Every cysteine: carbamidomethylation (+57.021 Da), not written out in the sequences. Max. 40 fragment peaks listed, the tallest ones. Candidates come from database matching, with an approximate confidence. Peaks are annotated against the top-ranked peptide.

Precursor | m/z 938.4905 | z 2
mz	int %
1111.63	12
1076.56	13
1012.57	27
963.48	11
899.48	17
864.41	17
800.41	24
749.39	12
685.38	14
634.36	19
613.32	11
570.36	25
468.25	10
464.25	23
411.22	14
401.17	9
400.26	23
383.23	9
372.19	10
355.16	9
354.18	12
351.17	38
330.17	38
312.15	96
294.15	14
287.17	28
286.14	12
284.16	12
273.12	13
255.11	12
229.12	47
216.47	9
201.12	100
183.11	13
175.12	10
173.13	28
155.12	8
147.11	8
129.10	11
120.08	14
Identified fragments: {"y1": 147.11, "y2": 294.15, "y3": 351.17, "y4": 464.25, "y6": 634.36, "y7": 749.39, "y8": 864.41, "y9": 963.48, "y10": 1076.56, "b2": 229.12, "b3": 330.17, "b8": 800.41, "b10": 1012.57, "y1-H2O": 129.10, "y3-CH4SO": 287.17, "y4-CH4SO": 400.26, "y6-CH4SO": 570.36, "y7-CH4SO": 685.38, "y9-CH4SO": 899.48, "y11-CH4SO": 1111.63, "b3-H2O": 312.15, "b4-H2O": 411.22, "b5-H2O": 468.25, "a2": 201.12, "int. GNT-H2O": 255.11, "int. GNT": 273.12, "int. DGL": 286.14, "int. TVGN": 372.19, "int. DDGL": 401.17}
Best candidate: DLTVGNTVLVDDGLIGM[Oxidation]K
Match probability: 99%
Mods: oxidation on M17
Monoisotopic mass: 1874.9659 Da
Precursor error: +0.3 ppm
Backbone bonds with an ion: 11 of 17
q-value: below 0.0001
Protein: Pyruvate kinase (pykF, B4EWN5)
Protein positions: 116-133
Taxon: Proteus mirabilis
Neutral mass: 1874.966 Da
Order not shown by the fragments: D1-L2, V4-V8, G13-L14

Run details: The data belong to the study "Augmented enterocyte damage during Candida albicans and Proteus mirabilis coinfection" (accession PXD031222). Organisms in this study: Candida albicans and Proteus mirabilis HI4320. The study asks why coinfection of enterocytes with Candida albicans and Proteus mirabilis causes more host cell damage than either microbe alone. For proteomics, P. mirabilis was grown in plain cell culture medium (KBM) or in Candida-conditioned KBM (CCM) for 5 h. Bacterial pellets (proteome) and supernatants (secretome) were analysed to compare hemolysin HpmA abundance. Experimental condition: strain: HI4320; medium: KBM cell culture medium; treatment: none (unconditioned medium); time: 5 h. Protease: trypsin. Which instrument? Q Exactive HF.